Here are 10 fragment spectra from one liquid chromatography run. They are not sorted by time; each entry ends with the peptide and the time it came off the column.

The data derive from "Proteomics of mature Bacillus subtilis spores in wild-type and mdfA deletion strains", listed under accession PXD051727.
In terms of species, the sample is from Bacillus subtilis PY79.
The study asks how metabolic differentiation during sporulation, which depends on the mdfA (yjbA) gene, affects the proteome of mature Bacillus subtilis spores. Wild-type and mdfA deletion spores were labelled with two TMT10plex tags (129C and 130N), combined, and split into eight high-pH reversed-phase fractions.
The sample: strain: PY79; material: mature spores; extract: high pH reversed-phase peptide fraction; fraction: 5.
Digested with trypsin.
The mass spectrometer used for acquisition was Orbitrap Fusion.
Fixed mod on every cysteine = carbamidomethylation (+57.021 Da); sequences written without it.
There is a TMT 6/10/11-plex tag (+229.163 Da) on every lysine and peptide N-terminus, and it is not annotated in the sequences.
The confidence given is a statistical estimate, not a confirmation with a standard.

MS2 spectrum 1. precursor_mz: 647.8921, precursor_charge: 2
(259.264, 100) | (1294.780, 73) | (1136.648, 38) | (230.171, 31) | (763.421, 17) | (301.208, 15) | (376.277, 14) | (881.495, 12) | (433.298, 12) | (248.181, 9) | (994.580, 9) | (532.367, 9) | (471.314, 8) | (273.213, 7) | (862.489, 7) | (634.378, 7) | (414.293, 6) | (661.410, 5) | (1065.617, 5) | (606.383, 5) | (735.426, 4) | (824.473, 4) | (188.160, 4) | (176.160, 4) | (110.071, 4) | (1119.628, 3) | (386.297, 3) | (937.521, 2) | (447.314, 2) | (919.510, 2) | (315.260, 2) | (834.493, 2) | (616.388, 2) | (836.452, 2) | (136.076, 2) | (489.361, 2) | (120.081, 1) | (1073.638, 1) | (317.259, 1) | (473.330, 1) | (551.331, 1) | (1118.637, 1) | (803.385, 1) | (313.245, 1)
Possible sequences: {"ALGYEVGK": "near certain"}
Identified fragments:
136.08  immonium Y
230.17  cleaved tag
273.21  a1
301.21  b1
376.28  y1
386.30  a2
414.29  b2
433.30  y2
471.31  b3
532.37  y3
606.38  a4
634.38  b4
661.41  y4
735.43  a5
763.42  b5
824.47  y5
834.49  a6
862.49  b6
881.50  y6
919.51  b7
994.58  y7
1294.78  precursor
RT: 46.2 min

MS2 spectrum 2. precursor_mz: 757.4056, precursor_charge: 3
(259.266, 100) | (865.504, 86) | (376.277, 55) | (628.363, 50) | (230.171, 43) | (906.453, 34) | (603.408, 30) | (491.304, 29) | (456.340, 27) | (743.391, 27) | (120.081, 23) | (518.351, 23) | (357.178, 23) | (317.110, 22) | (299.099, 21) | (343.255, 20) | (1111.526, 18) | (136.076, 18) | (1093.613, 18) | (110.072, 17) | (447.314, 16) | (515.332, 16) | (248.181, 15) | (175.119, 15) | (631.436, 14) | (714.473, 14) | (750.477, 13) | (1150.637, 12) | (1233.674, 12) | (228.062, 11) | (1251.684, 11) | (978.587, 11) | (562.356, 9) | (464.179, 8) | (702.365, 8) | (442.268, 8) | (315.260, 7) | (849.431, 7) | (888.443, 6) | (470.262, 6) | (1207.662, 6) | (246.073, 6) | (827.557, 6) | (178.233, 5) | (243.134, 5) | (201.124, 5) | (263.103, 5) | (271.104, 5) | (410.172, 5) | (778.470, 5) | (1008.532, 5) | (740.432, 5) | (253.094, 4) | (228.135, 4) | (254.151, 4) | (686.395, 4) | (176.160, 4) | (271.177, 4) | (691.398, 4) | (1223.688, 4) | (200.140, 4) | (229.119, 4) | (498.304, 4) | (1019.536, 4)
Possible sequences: {"LIFFDIDGTIYDHDK": "near certain"}
Identified fragments:
110.07  immonium H
120.08  immonium F
136.08  immonium Y
201.12  int(DI-28)
229.12  int(DI)
230.17  cleaved tag
253.09  int(DH)
263.10  int(FD)
315.26  a1
343.26  b1
376.28  y1
410.17  int(FFD)
456.34  b2
491.30  y2
603.41  b3
628.36  y3
743.39  y4
750.48  b4
865.50  b5
888.44  y5-18
906.45  y5
978.59  b6
1019.54  y6
1093.61  b7
1150.64  b8
1223.69  a9
1233.67  b9-18
1251.68  b9
RT: 97.8 min

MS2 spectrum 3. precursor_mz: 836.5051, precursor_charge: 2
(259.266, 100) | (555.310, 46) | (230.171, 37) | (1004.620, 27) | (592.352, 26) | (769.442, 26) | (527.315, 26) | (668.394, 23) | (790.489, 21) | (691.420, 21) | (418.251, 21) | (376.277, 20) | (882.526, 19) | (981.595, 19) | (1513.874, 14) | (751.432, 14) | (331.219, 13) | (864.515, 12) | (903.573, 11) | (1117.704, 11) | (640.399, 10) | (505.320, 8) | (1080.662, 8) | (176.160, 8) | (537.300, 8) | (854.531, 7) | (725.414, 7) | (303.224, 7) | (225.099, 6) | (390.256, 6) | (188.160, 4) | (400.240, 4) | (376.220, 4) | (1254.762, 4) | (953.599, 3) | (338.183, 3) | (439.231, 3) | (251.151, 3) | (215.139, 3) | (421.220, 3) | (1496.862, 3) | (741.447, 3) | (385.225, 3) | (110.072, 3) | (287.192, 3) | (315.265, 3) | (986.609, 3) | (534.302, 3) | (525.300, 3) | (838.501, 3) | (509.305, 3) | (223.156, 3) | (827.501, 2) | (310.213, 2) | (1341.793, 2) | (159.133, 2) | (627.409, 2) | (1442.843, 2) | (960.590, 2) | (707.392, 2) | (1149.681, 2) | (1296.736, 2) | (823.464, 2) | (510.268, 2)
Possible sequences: {"TSHITIVVSEK": "near certain"}
Identified fragments:
110.07  immonium H
215.14  int(IT)
223.16  int(HI-28)
225.10  int(SH)
230.17  cleaved tag
251.15  int(HI)
303.22  a1
331.22  b1
338.18  int(SHI)
376.22  b5-18^2+
376.28  y1
385.23  b5^2+
390.26  a2
400.24  b2-18
418.25  b2
439.23  int(SHIT)
505.32  y2
527.32  a3
537.30  b3-18
555.31  b3
592.35  y3
640.40  a4
668.39  b4
691.42  y4
741.45  a5
751.43  b5-18
769.44  b5
790.49  y5
827.50  precursor-18^2+
854.53  a6
864.52  b6-18
882.53  b6
903.57  y6
953.60  a7
981.60  b7
986.61  y7-18
1004.62  y7
1080.66  b8
1117.70  y8
1149.68  b9-18
1254.76  y9
1296.74  b10
1341.79  y10
RT: 46.0 min

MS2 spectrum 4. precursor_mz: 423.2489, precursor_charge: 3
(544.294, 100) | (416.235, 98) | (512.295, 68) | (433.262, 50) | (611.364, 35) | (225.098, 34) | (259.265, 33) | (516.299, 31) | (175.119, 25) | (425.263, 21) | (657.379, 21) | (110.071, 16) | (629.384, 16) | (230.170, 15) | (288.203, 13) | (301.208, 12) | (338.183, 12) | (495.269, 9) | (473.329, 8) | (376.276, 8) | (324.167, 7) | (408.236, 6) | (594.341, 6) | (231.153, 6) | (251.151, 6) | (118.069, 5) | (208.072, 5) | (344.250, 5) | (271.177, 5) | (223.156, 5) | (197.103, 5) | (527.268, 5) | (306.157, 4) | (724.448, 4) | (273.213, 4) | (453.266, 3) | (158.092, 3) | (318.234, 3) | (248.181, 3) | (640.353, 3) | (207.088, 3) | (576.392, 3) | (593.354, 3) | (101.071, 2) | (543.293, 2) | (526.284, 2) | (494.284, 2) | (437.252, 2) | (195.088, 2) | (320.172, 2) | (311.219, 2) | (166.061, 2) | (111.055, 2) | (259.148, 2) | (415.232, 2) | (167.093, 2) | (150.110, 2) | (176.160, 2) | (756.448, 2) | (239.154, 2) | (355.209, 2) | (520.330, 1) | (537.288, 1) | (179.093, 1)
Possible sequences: {"ADQLVSHLR": "near certain"}
Identified fragments:
101.07  immonium Q
110.07  immonium H
158.09  y1-17
175.12  y1
197.10  int(SH-28)
207.09  int(SH-18)
223.16  int(HL-28)
225.10  int(SH)
230.17  cleaved tag
251.15  int(HL)
271.18  y2-17
273.21  a1
288.20  y2
301.21  b1
306.16  int(VSH-18)
320.17  int(SHL-18)
324.17  int(VSH)
338.18  int(SHL)
408.24  y3-17
416.24  b2
425.26  y3
437.25  int(LVSH)
494.28  y4-18
495.27  y4-17
512.30  y4
516.30  a3
526.28  b3-18
527.27  b3-17
544.29  b3
593.35  y5-18
594.34  y5-17
611.36  y5
629.38  a4
640.35  b4-17
657.38  b4
724.45  y6
756.45  b5
RT: 42.5 min

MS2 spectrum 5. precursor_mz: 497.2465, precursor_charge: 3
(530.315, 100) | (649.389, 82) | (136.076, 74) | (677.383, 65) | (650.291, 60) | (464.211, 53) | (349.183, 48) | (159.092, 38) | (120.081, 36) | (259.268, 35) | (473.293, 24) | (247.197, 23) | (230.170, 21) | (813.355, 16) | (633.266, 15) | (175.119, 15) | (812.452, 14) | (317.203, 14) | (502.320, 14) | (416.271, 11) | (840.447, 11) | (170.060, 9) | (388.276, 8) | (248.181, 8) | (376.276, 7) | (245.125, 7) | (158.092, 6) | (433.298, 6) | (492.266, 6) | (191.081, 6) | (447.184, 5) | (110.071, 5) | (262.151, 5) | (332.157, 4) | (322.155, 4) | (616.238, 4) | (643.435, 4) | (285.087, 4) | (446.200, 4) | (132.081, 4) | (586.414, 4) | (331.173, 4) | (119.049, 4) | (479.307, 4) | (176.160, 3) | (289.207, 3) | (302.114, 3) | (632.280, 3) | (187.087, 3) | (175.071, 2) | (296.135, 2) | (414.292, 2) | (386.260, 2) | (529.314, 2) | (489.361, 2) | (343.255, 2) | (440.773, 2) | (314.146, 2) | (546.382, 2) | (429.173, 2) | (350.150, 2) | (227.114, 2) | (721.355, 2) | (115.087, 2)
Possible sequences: {"SVGGFYWDSSR": "near certain"}
Identified fragments:
120.08  immonium F
136.08  immonium Y
158.09  y1-17
159.09  immonium W
175.07  int(SS)
175.12  y1
230.17  cleaved tag
245.13  y2-17
262.15  y2
289.21  a1
302.11  int(WD)
317.20  b1
322.16  int(YW-28)
331.17  y3-18
332.16  y3-17
349.18  y3
350.15  int(YW)
388.28  a2
416.27  b2
446.20  y4-18
447.18  y4-17
464.21  y4
473.29  b3
502.32  a4
530.32  b4
632.28  y5-18
633.27  y5-17
649.39  a5
650.29  y5
677.38  b5
812.45  a6
813.36  y6
840.45  b6
RT: 58.7 min

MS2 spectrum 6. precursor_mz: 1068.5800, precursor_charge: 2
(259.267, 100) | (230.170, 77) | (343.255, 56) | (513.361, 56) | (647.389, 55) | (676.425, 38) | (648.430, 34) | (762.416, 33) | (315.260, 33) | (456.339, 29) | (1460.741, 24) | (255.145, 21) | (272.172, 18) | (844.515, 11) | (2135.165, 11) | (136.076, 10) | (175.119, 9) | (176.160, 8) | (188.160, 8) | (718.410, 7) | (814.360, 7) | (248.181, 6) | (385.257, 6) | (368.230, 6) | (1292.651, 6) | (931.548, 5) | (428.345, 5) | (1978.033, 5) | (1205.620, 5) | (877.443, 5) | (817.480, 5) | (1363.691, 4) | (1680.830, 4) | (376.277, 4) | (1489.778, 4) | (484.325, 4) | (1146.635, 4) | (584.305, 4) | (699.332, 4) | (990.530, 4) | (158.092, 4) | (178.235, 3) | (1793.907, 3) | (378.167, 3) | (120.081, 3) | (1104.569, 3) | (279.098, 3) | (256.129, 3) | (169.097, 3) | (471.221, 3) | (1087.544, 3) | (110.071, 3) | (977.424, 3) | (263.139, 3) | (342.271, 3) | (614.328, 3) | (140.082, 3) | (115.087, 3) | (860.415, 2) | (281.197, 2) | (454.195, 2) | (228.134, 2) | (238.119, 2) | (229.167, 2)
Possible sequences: {"LLGYPASTNLDDYVLPR": "near certain"}
Identified fragments:
136.08  immonium Y
158.09  y1-17
169.10  int(PA)
175.12  y1
228.13  int(NL)
230.17  cleaved tag
238.12  int(PAS-18)
255.15  y2-17
256.13  int(PAS)
263.14  int(YV)
272.17  y2
279.10  int(DY)
315.26  a1
343.26  b1
368.23  y3-17
378.17  int(DYV)
385.26  y3
428.35  a2
456.34  b2
471.22  int(PASTN)
484.33  y4
513.36  b3
584.31  int(PASTNL)
647.39  y5
648.43  a4
676.43  b4
762.42  y6
844.52  b6
860.42  y7-17
877.44  y7
931.55  b7
990.53  y8
1087.54  y9-17
1104.57  y9
1146.64  b9
1205.62  y10
1292.65  y11
1363.69  y12
1460.74  y13
1489.78  b12
1680.83  y15
1793.91  y16
RT: 89.6 min

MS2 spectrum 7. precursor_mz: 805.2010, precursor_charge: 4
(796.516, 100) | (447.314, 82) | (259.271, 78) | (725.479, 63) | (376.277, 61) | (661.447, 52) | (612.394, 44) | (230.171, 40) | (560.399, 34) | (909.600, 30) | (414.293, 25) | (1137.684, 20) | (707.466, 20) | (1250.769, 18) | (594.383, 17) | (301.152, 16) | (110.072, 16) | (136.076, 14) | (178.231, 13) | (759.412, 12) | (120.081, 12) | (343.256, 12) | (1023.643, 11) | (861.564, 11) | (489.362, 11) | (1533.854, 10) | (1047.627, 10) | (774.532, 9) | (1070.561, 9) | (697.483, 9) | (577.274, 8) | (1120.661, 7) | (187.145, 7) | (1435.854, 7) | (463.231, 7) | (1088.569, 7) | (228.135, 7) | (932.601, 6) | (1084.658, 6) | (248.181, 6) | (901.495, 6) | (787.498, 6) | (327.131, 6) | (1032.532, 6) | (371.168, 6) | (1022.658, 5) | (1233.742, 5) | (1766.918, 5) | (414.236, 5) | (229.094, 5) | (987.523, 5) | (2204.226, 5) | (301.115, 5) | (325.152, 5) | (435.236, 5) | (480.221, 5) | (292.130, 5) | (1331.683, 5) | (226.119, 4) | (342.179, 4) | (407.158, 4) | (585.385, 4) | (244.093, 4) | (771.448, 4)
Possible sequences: {"IAPTIALNNLNADYQDTIDASLTIAK": "near certain"}
Identified fragments:
136.08  immonium Y
228.14  int(LN)
229.09  int(NN)
230.17  cleaved tag
244.09  int(QD)
292.13  int(YQ)
301.12  int(NAD)
342.18  int(LNN)
343.26  b1
376.28  y1
407.16  int(DYQ)
414.29  b2
447.31  y2
560.40  y3
594.38  b4-18
612.39  b4
661.45  y4
697.48  a5
707.47  b5-18
725.48  b5
774.53  y5
796.52  b6
861.56  y6
909.60  b7
932.60  y7
1023.64  b8
1032.53  y17-17^2+
1047.63  y8
1120.66  b9-17
1137.68  b9
1233.74  b10-17
1250.77  b10
1435.85  b12
1533.85  b13-17
RT: 108.2 min

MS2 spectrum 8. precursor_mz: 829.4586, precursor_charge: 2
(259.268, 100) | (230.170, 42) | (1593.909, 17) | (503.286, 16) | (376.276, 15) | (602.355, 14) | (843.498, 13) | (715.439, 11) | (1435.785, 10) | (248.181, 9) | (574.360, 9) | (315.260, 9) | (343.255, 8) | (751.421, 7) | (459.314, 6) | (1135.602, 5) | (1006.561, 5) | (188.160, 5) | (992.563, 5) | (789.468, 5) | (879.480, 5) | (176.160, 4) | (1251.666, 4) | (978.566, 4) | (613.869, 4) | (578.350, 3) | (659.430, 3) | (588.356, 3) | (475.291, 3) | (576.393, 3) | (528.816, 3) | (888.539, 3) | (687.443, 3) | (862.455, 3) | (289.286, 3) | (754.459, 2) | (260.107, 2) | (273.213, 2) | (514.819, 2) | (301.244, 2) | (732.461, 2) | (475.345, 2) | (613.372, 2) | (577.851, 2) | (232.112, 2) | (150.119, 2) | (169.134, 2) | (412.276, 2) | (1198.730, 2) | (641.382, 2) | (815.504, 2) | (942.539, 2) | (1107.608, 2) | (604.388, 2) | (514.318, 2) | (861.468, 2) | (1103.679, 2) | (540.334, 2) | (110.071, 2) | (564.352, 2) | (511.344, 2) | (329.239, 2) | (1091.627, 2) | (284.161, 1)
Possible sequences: {"ICVIQYEM[Oxidation]K": "near certain"}
Identified fragments:
230.17  cleaved tag
315.26  a1
343.26  b1
376.28  y1
459.31  y2-64
475.29  a2
503.29  b2
574.36  a3
588.36  y3-64
602.36  b3
687.44  a4
715.44  b4
751.42  y4-64
815.50  a5
843.50  b5
879.48  y5-64
978.57  a6
992.56  y6-64
1006.56  b6
1091.63  y7-64
1107.61  a7
1135.60  b7
1251.67  y8-64
RT: 58.4 min

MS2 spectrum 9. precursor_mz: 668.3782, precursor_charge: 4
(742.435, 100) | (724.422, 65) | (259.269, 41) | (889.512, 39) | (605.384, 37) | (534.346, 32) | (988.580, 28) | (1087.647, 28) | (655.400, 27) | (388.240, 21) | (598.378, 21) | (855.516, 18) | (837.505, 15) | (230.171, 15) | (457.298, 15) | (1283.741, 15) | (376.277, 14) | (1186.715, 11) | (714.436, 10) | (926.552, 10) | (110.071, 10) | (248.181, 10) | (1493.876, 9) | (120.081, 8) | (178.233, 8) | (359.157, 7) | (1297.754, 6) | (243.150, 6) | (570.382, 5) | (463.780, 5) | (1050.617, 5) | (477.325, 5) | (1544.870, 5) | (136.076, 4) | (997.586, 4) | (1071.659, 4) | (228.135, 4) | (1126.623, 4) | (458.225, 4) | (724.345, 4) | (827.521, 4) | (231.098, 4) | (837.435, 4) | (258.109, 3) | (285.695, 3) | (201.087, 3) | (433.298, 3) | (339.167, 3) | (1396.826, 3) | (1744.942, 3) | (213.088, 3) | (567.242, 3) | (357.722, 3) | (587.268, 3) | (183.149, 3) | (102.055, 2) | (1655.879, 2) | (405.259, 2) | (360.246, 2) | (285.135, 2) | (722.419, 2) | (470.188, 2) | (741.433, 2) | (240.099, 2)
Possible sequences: {"GTPIGSLAAETEQVVVFHAGTK": "near certain"}
Identified fragments:
102.06  immonium E
110.07  immonium H
120.08  immonium F
201.09  int(AE)
213.09  int(ET-18)
228.14  int(QV)
230.17  cleaved tag
231.10  int(ET)
240.10  int(EQ-18)
258.11  int(EQ)
285.14  int(FH)
359.16  int(TEQ)
360.25  a2
376.28  y1
388.24  b2
457.30  a3
458.23  int(TEQV)
477.33  y2
534.35  y3
570.38  a4
598.38  b4
605.38  y4
655.40  b5
714.44  a6
722.42  y11^2+
724.42  b6-18
742.44  b6
827.52  a7
837.51  b7-18
855.52  b7
889.51  y6
926.55  b8
988.58  y7
997.59  b9
1087.65  y8
1126.62  b10
1186.72  y9
1297.75  y10-17
1544.87  y12
1744.94  y14
RT: 88.8 min

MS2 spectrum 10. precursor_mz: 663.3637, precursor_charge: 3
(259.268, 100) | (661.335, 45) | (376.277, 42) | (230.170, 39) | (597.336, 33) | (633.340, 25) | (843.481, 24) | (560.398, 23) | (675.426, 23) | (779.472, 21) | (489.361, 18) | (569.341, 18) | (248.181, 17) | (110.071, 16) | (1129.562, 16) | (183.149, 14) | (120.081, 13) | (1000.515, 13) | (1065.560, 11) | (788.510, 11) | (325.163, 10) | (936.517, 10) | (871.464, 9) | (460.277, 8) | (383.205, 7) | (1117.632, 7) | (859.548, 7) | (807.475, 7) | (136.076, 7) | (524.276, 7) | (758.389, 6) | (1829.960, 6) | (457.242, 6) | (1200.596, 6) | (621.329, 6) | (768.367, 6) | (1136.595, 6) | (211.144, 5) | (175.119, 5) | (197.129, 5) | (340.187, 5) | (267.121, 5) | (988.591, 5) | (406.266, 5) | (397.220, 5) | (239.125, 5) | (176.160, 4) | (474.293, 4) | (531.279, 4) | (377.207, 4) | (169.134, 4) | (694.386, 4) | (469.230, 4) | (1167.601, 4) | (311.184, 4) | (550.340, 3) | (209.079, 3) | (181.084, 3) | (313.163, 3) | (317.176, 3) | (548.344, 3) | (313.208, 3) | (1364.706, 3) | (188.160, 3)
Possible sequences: {"M[Oxidation]FHPIEEALDALK": "very likely"}
Identified fragments:
110.07  immonium H
120.08  immonium F
230.17  cleaved tag
340.19  int(PIE)
376.28  y1
377.21  b1
460.28  b2-64
469.23  int(PIEE)
489.36  y2
524.28  b2
560.40  y3
597.34  b3-64
633.34  a3
661.34  b3
675.43  y4
694.39  b4-64
758.39  b4
788.51  y5
807.48  b5-64
843.48  a5
859.55  y6
871.46  b5
936.52  b6-64
988.59  y7
1000.52  b6
1065.56  b7-64
1117.63  y8
1129.56  b7
1136.60  b8-64
1200.60  b8
1364.71  b10-64
RT: 86.0 min